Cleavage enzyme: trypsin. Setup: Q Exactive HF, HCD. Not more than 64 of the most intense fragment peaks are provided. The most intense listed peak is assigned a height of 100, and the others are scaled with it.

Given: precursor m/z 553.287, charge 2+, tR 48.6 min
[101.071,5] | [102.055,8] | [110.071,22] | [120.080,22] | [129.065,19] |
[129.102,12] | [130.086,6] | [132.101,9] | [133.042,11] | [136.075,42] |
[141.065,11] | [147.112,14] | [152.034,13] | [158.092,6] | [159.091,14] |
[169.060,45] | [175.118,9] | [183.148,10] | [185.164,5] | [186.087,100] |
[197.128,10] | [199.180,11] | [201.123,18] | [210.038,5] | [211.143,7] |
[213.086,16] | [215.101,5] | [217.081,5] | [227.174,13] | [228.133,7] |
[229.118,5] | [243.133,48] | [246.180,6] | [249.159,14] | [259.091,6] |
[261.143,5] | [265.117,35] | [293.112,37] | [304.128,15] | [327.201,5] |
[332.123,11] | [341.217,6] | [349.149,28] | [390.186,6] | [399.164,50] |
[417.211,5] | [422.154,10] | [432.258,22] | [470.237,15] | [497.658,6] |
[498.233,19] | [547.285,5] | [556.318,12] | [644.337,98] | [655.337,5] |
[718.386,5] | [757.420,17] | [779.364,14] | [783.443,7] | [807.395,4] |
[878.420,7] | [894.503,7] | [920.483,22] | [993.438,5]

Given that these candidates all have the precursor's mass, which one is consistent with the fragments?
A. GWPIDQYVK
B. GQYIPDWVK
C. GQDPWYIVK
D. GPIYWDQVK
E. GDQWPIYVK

Which one? B, GQYIPDWVK. b and y ions that find a matching peak: 2 for A, 9 for B, 4 for C, 2 for D and 2 for E.

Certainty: very strong
Ion assignments: Imm-Q at 101.071; y1-H2O at 129.102; y1-NH3 at 130.086; Imm-Y at 136.075; y1 at 147.112; a2 at 158.092; Imm-W at 159.091; b2-NH3 at 169.060; int(IP-CO) at 183.148; b2 at 186.087; int(IP) at 211.143; int(PD) at 213.086; y2 at 246.180; b3-NH3 at 332.123; b3 at 349.149; int(PDW) at 399.164; y3 at 432.258; int(PDWV) at 498.233; y4 at 547.285; y5 at 644.337; y6 at 757.420; y7 at 920.483